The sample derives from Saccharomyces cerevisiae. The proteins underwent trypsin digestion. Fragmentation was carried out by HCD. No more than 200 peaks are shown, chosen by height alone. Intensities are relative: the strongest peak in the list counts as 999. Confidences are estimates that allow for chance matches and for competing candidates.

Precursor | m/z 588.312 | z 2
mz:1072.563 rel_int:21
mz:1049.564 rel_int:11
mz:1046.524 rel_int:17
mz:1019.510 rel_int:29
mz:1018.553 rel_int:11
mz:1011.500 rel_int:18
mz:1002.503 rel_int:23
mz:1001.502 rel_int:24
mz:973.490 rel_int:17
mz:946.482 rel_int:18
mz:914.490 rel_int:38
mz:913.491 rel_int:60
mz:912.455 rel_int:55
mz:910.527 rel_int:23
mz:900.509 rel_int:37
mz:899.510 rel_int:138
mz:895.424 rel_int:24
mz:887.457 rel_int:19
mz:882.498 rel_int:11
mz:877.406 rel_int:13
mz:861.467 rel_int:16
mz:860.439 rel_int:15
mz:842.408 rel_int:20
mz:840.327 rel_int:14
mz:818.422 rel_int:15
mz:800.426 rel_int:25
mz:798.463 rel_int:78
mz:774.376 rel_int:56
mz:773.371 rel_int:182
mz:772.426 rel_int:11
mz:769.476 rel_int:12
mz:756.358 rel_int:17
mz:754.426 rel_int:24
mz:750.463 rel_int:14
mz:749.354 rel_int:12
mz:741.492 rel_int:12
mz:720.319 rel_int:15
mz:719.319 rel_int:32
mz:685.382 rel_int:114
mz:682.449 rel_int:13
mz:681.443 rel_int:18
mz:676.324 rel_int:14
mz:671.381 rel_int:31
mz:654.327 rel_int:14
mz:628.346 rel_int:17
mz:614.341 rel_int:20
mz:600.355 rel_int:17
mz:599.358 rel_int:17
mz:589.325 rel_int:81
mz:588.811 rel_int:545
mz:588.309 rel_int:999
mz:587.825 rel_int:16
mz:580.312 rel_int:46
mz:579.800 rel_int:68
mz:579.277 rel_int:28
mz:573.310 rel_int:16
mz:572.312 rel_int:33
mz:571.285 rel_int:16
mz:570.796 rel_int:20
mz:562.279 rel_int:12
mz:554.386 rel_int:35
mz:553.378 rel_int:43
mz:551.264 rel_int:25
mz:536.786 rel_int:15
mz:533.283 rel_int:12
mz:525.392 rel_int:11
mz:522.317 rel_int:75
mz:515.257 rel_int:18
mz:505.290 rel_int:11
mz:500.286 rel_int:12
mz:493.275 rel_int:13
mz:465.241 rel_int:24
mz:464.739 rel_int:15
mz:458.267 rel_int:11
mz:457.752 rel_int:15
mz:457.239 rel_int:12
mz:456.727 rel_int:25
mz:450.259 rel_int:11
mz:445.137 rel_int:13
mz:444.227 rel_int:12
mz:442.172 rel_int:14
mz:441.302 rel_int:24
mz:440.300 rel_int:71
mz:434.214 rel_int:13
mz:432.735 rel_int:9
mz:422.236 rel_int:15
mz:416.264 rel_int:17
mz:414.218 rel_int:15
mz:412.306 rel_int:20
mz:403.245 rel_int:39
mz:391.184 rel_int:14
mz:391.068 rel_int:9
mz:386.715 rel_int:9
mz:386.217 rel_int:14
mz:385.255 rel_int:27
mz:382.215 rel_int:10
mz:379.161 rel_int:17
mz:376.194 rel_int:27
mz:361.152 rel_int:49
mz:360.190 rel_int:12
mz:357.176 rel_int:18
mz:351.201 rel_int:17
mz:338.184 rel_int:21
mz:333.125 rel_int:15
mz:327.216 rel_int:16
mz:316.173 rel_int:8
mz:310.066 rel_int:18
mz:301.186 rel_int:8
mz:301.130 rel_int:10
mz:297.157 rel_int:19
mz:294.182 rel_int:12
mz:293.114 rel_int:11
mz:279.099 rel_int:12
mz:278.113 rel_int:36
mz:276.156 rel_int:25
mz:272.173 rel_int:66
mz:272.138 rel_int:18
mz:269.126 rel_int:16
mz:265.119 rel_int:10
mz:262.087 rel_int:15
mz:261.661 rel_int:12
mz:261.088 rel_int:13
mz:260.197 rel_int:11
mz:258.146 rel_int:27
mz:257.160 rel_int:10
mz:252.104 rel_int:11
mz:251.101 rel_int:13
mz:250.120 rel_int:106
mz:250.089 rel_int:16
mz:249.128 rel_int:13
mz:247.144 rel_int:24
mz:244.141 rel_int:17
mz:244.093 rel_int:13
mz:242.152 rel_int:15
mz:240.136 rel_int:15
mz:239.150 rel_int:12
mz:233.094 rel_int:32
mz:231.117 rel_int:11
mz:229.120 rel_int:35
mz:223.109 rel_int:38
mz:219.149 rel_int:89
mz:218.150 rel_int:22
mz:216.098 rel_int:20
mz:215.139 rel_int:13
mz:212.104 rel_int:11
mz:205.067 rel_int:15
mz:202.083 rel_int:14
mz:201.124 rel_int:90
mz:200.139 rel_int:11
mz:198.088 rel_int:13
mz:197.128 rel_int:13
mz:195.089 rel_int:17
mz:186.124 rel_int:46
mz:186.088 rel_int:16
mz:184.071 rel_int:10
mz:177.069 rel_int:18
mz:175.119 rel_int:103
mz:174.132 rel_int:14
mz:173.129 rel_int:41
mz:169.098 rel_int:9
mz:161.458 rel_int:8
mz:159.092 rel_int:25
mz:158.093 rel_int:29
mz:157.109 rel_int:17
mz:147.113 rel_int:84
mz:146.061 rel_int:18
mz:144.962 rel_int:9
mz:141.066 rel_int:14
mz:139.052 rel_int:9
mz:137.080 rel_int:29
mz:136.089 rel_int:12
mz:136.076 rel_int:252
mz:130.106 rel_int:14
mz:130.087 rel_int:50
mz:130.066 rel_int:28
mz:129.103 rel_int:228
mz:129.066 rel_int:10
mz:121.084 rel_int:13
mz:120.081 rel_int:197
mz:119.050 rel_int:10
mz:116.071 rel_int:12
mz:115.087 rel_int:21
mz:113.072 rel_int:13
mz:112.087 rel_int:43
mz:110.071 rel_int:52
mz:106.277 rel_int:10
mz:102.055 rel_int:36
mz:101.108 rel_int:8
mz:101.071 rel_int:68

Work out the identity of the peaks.
112.087 is Imm-R-NH3 | 120.081 is Imm-F | 121.084 is Imm-F M+1 | 157.109 is y1-H2O | 158.093 is y1-NH3 | 159.092 is Imm-W | 175.119 is y1 | 219.149 is a2 | 247.144 is b2 | 272.138 is y2-NH3 | 376.194 is y3 | 386.217 is b3-NH3 | 403.245 is b3 | 444.227 is b7++ | 456.727 is y7-NH3++ | 465.241 is y7++ | 562.279 is y4 | 579.800 is parent-NH3++ | 588.309 is parent++ | 588.811 is parent++ M+1 | 614.341 is b5 | 676.324 is y5 | 756.358 is y6-NH3 | 772.426 is a6 | 773.371 is y6 | 774.376 is y6 M+1 | 800.426 is b6 | 887.457 is b7 | 912.455 is y7-NH3 | 1001.502 is b8 | 1002.503 is b8 M+1 | 1011.500 is y8-NH3

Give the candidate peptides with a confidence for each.
FVRPNWSNR
Estimated confidence: 0.99

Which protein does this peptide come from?
Large ribosomal subunit protein mL67 (MHR1, Q06630), residues 54 to 62.